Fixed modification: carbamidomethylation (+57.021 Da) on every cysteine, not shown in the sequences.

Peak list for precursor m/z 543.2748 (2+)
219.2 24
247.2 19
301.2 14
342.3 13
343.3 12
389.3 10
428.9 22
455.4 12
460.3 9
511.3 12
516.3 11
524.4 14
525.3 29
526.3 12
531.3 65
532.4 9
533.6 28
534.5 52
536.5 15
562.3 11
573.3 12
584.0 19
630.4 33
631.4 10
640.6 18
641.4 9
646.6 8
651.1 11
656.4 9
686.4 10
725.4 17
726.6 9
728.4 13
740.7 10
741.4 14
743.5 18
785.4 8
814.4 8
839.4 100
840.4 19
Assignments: 301.2 (y3), 562.3 (y5), 725.4 (y6), 839.4 (y7), 247.2 (b2), 524.4 (b4), 785.4 (b6), 219.2 (a2), 534.5 (prec-H2O²⁺), 840.4 (y7 M+1)
Potential peptides:
  FVNYNFPGK, 0.98
Formula: C53H72N12O13 | Precursor error: +0.8 ppm | Share of listed intensity explained: 37% | Cleavages seen: 4 of 8 | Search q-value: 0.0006

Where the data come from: Derived from Magallana gigas. Recorded for this sample: material: gill mitochondria; extract: phosphoprotein-enriched mitochondrial proteins. Peptides were produced with trypsin as the protease. Fragment masses are of low resolution, good to about 0.5 m/z.